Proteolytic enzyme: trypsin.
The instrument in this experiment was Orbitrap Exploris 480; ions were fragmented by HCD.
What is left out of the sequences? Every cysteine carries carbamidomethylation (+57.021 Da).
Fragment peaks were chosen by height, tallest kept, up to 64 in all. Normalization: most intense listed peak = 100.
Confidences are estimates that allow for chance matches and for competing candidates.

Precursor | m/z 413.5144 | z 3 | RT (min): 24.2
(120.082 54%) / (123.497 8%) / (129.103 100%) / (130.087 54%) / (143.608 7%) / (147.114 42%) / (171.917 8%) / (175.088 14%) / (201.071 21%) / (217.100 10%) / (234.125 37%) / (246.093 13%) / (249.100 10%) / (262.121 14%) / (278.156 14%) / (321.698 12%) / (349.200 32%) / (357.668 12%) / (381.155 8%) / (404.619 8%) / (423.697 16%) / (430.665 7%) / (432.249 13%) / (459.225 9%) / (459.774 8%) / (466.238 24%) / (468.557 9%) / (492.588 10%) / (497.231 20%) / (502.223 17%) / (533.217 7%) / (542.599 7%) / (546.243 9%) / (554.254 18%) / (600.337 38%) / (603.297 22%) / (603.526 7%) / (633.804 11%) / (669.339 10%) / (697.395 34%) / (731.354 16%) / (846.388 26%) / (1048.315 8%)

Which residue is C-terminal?
That is lysine (K).

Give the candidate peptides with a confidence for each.
MNFDQHSTMK
Estimated confidence: 0.99

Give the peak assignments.
ion	m/z
y1	147.114
y2	278.156
y4	466.238
y5	603.297
y6	731.354
y7	846.388
y7++	423.697
y8++	497.231
y9++	554.254
b2	246.093
y1-H2O	129.103
y1-NH3	130.087
y6-NH3++	357.668
int. NF-CO	234.125
int. NF	262.121
int. DQH	381.155
Imm-F	120.082

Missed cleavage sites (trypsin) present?
It has none.